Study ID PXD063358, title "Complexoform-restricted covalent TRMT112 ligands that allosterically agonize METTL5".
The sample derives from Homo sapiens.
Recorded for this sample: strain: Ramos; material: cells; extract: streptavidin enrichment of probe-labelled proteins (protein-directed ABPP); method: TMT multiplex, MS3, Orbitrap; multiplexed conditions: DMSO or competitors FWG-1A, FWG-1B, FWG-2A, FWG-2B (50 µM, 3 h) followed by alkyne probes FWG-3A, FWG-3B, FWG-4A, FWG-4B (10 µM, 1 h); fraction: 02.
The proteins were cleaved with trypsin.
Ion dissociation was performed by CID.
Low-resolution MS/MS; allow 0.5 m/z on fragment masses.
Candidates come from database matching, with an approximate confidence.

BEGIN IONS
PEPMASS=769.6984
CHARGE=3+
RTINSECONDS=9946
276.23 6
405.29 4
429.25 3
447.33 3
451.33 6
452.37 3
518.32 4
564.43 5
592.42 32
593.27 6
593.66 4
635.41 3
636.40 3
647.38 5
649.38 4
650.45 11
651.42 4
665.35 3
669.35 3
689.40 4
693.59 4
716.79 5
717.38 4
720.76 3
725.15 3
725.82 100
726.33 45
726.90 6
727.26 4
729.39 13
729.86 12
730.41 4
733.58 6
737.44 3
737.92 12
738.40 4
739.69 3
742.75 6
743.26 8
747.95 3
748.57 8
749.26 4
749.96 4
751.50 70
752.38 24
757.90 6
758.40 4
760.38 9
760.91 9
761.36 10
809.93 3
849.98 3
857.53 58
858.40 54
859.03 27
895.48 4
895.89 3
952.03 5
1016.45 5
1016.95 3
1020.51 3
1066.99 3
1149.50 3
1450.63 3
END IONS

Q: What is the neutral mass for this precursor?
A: Using (m/z − 1.00728) × 3, the mass is 2306.073 Da.

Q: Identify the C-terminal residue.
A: R (arginine).

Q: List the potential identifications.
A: VHLLEPPAPGM[+15.9949]EDEEELETR [95%]

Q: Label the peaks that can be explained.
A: 276.23 y2 | 405.29 y3 | 429.25 b8++ | 518.32 y4 | 592.42 b5 | 593.27 b5 iso1 | 647.38 y5 | 689.40 b6 | 725.82 y12++ | 761.36 y13++ | 809.93 y14++ | 857.53 b8 | 895.48 b16++ | 952.03 b17++ | 1016.45 b18++ | 1020.51 y8 | 1066.99 b19++ | 1149.50 y9 | 1450.63 y12

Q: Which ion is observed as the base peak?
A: The m/z 725.82 peak is y12++, meaning the last 12 residues (PGMEDEEELETR), charge 2+.

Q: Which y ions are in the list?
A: y2, y3, y4, y5, y8, y9, y12, y13 and y14.